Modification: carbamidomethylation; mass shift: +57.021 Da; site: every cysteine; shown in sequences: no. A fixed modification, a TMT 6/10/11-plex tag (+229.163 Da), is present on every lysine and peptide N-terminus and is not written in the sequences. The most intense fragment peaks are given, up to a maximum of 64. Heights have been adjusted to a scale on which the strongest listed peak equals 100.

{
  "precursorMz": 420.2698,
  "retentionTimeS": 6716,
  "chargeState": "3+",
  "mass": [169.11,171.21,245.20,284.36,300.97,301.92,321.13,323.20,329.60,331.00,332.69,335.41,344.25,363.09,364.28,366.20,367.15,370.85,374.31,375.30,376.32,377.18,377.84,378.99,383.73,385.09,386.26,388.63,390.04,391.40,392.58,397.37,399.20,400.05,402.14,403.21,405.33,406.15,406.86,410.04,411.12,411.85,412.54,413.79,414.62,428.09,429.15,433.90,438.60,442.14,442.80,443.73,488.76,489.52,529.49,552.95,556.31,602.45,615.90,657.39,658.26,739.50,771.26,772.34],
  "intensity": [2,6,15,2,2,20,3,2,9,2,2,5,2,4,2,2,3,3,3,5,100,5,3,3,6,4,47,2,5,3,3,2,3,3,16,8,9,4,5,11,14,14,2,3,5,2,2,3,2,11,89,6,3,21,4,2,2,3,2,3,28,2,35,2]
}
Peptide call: ERSPALK
Estimated confidence: toss-up
Alternatives: VCIPALK, long shot
Different peptides fit this precursor.
Measured neutral mass: 1257.788 Da
Peak assignments for the leading candidate:
376.32 → y1
489.52 → y2
245.20 → y2 2+
657.39 → y4
329.60 → y4 2+
602.45 → b3
301.92 → b3 2+
442.14 → b6 2+ or y6-H2O 2+
377.18 → y1 isotope

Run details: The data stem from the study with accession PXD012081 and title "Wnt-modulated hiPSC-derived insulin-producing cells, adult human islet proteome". Organism(s): Homo sapiens. The sample: run type: fraction series; material: hiPSC-derived pancreatic endocrine cells and adult pancreatic islets (mixed in TMT pool); extract: basic pH reversed-phase peptide fraction. The digesting enzyme was trypsin. Instrument: Orbitrap Fusion, CID. Fragments were measured at unit resolution, so match them within 0.5 m/z.